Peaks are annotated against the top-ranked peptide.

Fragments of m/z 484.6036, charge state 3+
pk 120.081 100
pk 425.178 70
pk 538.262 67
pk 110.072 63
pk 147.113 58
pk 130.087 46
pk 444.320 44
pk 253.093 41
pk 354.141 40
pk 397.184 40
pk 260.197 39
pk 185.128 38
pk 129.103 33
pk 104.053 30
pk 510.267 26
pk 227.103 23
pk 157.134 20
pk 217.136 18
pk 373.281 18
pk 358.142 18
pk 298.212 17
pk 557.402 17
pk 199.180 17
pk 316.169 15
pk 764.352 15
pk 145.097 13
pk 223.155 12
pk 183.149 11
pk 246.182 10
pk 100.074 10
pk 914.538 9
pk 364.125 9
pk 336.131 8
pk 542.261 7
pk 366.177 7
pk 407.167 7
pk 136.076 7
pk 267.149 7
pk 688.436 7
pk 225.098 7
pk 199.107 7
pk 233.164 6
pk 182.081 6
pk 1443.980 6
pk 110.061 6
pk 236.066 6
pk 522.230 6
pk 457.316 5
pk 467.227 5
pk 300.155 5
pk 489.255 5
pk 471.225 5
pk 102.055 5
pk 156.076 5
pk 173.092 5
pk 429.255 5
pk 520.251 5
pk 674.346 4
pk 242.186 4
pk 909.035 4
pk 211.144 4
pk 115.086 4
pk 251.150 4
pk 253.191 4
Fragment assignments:
m/z 425.178: b4
m/z 538.262: b5
m/z 110.072: imm. H
m/z 147.113: y1
m/z 130.087: y1-NH3
m/z 444.320: y4
m/z 253.093: internal-DH
m/z 354.141: internal-TDH
m/z 397.184: a4
m/z 260.197: y2
m/z 185.128: internal-IA
m/z 129.103: y1-H2O
m/z 104.053: imm. M
m/z 510.267: a5
m/z 227.103: internal-PE
m/z 157.134: internal-IA-CO
m/z 373.281: y3
m/z 358.142: internal-PEM
m/z 298.212: internal-IAL
m/z 557.402: y5
m/z 316.169: internal-MIA
m/z 764.352: b7
m/z 145.097: a2
m/z 223.155: internal-HI-CO
m/z 183.149: internal-IP-CO
m/z 914.538: y8
m/z 336.131: internal-TDH-H2O
m/z 542.261: internal-PEMIA
m/z 366.177: internal-DHI
m/z 407.167: b4-H2O
m/z 688.436: y6
m/z 225.098: internal-DH-CO
m/z 199.107: internal-PE-CO
m/z 467.227: internal-TDHI
m/z 471.225: internal-IPEM
m/z 102.055: imm. E
m/z 173.092: b2
m/z 429.255: internal-MIAL
m/z 520.251: b5-H2O
m/z 242.186: y2-H2O
m/z 211.144: internal-IP
m/z 251.150: internal-HI
Proposed sequence: ATDHIPEMIALIK (0.99)
Mods: none
Elemental formula: C65H110N16O19S
Calculated monoisotopic mass: 1450.7854 Da
Mass error: +2.5 ppm
Intensity explained: 78%
Cleavages seen: 9 of 12
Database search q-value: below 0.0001
From protein: Cysteine--tRNA ligase (cysS, A0A0B7GS82)
Measured neutral mass: 1450.789 Da
Order not fixed by the main ion series: A1-T2, D3-H4, P6-E7

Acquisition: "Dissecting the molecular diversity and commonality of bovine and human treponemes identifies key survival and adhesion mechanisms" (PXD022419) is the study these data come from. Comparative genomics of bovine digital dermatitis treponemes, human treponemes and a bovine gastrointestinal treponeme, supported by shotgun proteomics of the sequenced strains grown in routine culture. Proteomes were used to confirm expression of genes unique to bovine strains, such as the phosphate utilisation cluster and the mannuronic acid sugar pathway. Recorded for this sample: material: cell pellet. Proteins were subjected to digestion with trypsin. The measurements were made on Q Exactive.